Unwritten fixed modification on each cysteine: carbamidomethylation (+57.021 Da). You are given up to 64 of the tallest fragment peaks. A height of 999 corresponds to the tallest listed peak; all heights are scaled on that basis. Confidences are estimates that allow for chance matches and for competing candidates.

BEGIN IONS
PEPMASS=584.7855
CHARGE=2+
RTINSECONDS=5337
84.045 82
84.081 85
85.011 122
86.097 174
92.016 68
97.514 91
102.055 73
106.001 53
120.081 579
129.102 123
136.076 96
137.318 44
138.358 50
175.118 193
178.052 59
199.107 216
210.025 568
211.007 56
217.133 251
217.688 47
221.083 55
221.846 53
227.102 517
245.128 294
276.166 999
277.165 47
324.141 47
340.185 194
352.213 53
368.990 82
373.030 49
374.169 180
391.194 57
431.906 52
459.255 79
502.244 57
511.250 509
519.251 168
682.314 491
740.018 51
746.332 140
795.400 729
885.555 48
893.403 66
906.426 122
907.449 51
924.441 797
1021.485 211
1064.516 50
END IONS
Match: FPELYQDTR
Posterior probability: 0.99
Modifications: none
Molecular formula: C53H77N13O17
Monoisotopic mass: 1167.5560 Da
Bonds covered: 8 of 8
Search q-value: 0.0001
Matched peaks: 276.17 = y2 | 924.44 = y7 | 795.40 = y6 | 120.08 = imm. F | 227.10 = int PE | 511.25 = y8^2 | 682.31 = y5 | 245.13 = b2 | 217.13 = a2 | 199.11 = int PE-CO | 1021.49 = y8 | 340.19 = int PEL | 175.12 = y1 | 374.17 = b3 | 86.10 = imm. L/I | 519.25 = y4 | 746.33 = int PELYQD | 906.43 = y7-H2O | 136.08 = imm. Y | 84.05 = imm. E-H2O | 102.06 = imm. E | 893.40 = b7 | 391.19 = y3 | 502.24 = y8-H2O^2

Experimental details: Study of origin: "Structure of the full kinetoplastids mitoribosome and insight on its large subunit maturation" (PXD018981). Species in the dataset: Leishmania tarentolae and Trypanosoma cruzi cruzi. The digesting enzyme was trypsin. The spectra were recorded on Q Exactive.